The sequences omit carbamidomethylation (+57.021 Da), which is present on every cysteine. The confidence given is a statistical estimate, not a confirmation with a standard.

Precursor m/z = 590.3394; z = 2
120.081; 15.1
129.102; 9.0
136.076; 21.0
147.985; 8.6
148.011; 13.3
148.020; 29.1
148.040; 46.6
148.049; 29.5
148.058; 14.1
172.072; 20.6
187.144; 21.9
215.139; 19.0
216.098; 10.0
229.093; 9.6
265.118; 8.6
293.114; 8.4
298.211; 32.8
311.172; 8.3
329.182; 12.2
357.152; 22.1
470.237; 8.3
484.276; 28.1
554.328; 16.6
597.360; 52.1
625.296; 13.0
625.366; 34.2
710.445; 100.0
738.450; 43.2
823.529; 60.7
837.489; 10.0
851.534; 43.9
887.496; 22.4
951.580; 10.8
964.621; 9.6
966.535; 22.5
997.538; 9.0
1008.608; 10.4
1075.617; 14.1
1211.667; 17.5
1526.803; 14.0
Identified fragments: 298.211 (y2 +LR[+10.0083]) | 484.276 (y4 +AD) | 597.360 (y5 +I) | 710.445 (y6 +L) | 823.529 (y7 +I) | 951.580 (y8 +Q) | 1008.608 (y9 +G) | 172.072 (b2 +NG) | 229.093 (b3 +G) | 357.152 (b4 +Q) | 470.237 (b5 +I)
Interpretation: NGGQILIADLR[+10.0083]
Match probability: 0.99
Molecular formula: C44[13C]6H88N12[15N]4O16
Mass error: -0.4 ppm
Explained intensity: 39%
Cleavages seen: 7 of 10
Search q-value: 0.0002
Species: Homo sapiens
Neutral mass: 1178.664 Da

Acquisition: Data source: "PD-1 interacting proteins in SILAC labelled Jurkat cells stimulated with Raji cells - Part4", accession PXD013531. Material from Homo sapiens was analysed. Protease used: trypsin. The experiment used Orbitrap Fusion Lumos as its mass spectrometer. These are deconvoluted peaks, so an ion of higher charge, the precursor included, can appear at its 1+ m/z.